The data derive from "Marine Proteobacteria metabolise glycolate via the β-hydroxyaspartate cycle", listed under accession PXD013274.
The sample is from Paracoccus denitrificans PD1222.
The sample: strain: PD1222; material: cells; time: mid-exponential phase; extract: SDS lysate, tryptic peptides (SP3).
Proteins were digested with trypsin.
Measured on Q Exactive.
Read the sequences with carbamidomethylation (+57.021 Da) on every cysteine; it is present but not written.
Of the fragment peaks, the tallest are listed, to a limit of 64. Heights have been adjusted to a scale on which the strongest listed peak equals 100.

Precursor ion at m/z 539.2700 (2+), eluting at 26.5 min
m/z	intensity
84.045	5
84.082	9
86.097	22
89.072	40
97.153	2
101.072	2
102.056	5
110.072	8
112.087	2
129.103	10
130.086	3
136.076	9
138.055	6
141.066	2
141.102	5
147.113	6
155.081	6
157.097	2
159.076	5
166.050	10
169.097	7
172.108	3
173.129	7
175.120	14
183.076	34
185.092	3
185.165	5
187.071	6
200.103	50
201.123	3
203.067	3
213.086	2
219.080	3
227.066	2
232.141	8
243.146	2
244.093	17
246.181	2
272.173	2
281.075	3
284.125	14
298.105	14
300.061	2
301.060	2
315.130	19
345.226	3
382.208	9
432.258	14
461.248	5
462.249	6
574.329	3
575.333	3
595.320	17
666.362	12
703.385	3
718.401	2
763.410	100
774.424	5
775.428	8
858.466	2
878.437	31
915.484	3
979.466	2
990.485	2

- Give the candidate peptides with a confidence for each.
  AQDPAYSIGR
Reliability: firm, 99%

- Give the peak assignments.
  y7: 763.410
b2: 200.103
b2-NH3: 183.076
y8: 878.437
immonium L/I: 86.097
b3: 315.130
internal QD: 244.093
y5: 595.320
y4: 432.258
internal DPA: 284.125
y1: 175.120
b3-NH3: 298.105
y6: 666.362
immonium Y: 136.076
y7²⁺: 382.208
y2: 232.141
internal PA: 169.097
internal SI-CO: 173.129
internal PA-CO: 141.102
immonium Q-NH3: 84.045
a2: 172.108
internal DP-CO: 185.092
internal SI: 201.123
y3: 345.226
internal DP: 213.086
immonium Q: 101.072
immonium R-NH3: 112.087

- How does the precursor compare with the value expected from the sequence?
  The calculated m/z comes out at 539.2698, for an error of +0.3 ppm.